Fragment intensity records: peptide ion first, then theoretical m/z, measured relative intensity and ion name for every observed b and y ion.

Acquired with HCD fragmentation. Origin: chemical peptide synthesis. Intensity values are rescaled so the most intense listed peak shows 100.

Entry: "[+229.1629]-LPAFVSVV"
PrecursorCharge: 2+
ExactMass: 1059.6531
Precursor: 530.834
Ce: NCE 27
data:
  658.413: 100  # b4
  844.513: 59  # b6
  511.344: 44  # b3
  757.481: 39  # b5
  217.155: 23  # y2
  343.254: 8  # b1
  304.187: 7  # y3
  118.086: 5  # y1
  943.581: 5  # b7

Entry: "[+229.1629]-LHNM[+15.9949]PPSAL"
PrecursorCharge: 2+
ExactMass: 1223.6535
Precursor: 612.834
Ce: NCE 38
data:
  371.199: 100  # b4^2
  484.277: 62  # y5
  594.356: 56  # b3
  741.392: 45  # b4
  480.313: 24  # b2
  387.224: 17  # y4
  419.726: 15  # b5^2
  343.254: 12  # b1
  511.768: 4  # b7^2
  132.102: 3  # y1
  203.139: 3  # y2
  290.171: 2  # y3
  468.252: 1  # b6^2
  547.287: 1  # b8^2

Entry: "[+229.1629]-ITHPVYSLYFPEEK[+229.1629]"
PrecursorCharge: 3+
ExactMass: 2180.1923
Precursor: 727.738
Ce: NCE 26
data:
  731.414: 100  # y4
  652.366: 50  # b9^2
  366.210: 32  # y4^2
  878.482: 31  # y5
  514.292: 30  # b7^2
  570.834: 28  # b8^2
  470.776: 21  # b6^2
  389.245: 20  # b5^2
  725.900: 20  # b10^2
  1041.545: 18  # y6
  439.745: 16  # y5^2
  581.361: 15  # b3
  376.276: 9  # y1
  634.361: 7  # y3
  774.427: 7  # b11^2
  1303.725: 6  # b9
  1450.793: 6  # b10
  777.482: 5  # b5
  1404.725: 5  # y9
  1140.661: 4  # b8
  1241.661: 4  # y8
  339.710: 3  # b4^2
  1154.630: 3  # y7
  291.184: 2  # b3^2
  343.254: 2  # b1
  940.545: 2  # b6
  1027.577: 2  # b7
  444.302: 1  # b2

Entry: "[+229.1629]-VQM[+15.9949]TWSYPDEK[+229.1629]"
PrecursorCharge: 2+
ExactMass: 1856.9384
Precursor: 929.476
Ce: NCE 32
data:
  717.398: 100  # y4
  505.318: 90  # y2
  329.239: 50  # b1
  376.276: 35  # y1
  457.297: 35  # b2
  967.493: 35  # y6
  880.461: 30  # y5
  1153.573: 30  # y7
  1254.620: 15  # y8
  604.333: 10  # b3
  705.380: 10  # b4
  891.460: 10  # b5
  978.492: 10  # b6
  1141.555: 10  # b7
  1353.635: 10  # b9

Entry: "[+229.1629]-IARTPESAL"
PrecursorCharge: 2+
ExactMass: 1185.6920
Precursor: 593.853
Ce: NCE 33
data:
  528.306: 100  # b8^2
  449.271: 78  # b6^2
  492.787: 57  # b7^2
  844.452: 37  # y8
  343.254: 28  # b1
  203.139: 25  # y2
  132.102: 24  # y1
  516.266: 24  # y5
  336.224: 18  # b4^2
  570.393: 11  # b3
  290.171: 8  # y3
  414.291: 8  # b2
  671.440: 8  # b4
  984.568: 8  # b7
  1055.605: 8  # b8
  617.314: 7  # y6
  897.536: 6  # b6
  773.415: 5  # y7

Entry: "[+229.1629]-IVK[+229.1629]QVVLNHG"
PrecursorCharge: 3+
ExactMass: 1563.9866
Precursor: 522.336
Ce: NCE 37
data:
  676.955: 100  # b8^2
  563.392: 66  # b6^2
  619.934: 55  # b7^2
  513.857: 46  # b5^2
  213.098: 29  # y2
  464.323: 18  # b4^2
  327.141: 8  # y3
  400.294: 5  # b3^2
  343.254: 4  # b1
  440.225: 3  # y4
  442.323: 2  # b2
  611.877: 2  # y9^2
  539.294: 1  # y5

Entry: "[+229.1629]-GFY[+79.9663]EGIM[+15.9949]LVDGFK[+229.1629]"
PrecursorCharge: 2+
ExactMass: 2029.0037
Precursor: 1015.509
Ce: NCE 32
data:
  580.366: 100  # y3
  376.276: 34  # y1
  695.393: 22  # y4
  976.438: 19  # b6
  806.332: 17  # b4
  907.545: 12  # y6
  1450.653: 12  # b10
  434.260: 10  # b2
  287.192: 9  # b1
  794.461: 9  # y5
  863.354: 9  # b5
  677.290: 8  # b3
  1123.473: 6  # b7
  1335.626: 6  # b9
  523.344: 5  # y2
  1054.580: 5  # y7

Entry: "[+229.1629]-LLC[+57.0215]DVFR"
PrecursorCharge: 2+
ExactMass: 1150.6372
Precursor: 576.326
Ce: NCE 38
data:
  731.396: 100  # b4
  421.256: 77  # y3
  175.119: 53  # y1
  343.254: 25  # b1
  830.464: 25  # b5
  809.397: 21  # y6
  456.338: 17  # b2
  696.313: 9  # y5
  977.533: 9  # b6
  616.369: 8  # b3
  322.187: 6  # y2
  536.283: 4  # y4

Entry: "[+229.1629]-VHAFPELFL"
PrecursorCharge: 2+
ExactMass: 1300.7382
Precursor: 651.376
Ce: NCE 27
data:
  512.295: 100  # b7^2
  455.753: 72  # b6^2
  684.403: 44  # b4
  585.829: 23  # b8^2
  279.170: 19  # y2
  618.350: 14  # y5
  1023.582: 13  # b7
  537.335: 9  # b3
  910.498: 8  # b6
  342.705: 6  # b4^2
  487.261: 6  # y8^2
  466.298: 3  # b2
  391.232: 2  # b5^2
  392.254: 2  # y3
  329.239: 1  # b1
  765.418: 1  # y6

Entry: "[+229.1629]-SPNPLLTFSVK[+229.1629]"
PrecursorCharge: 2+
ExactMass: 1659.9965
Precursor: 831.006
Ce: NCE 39
data:
  317.202: 100  # b1
  376.276: 66  # y1
  528.298: 49  # b3
  810.492: 44  # y5
  562.376: 38  # y3
  709.445: 29  # y4
  738.435: 25  # b5
  1133.713: 25  # y8
  923.576: 23  # y6
  475.344: 22  # y2
  851.519: 19  # b6
  1344.809: 14  # y10
  952.567: 8  # b7
  625.351: 7  # b4
  1186.667: 5  # b9
  567.360: 4  # y8^2
  1036.660: 4  # y7
  1099.635: 4  # b8
  1247.756: 3  # y9
  414.255: 2  # b2
  672.908: 2  # y10^2
  1285.735: 2  # b10

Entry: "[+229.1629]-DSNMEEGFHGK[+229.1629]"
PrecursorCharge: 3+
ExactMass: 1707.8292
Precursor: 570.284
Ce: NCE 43
data:
  433.297: 100  # y2
  546.272: 44  # b3
  285.682: 37  # y3^2
  570.356: 19  # y3
  677.313: 18  # b4
  376.276: 16  # y1
  806.355: 14  # b5
  345.197: 13  # b1
  432.229: 10  # b2
  992.419: 10  # b7
  935.398: 7  # b6
  774.446: 3  # y5
  359.216: 1  # y4^2
  387.727: 1  # y5^2
  717.424: 1  # y4
  903.489: 1  # y6
  1139.488: 1  # b8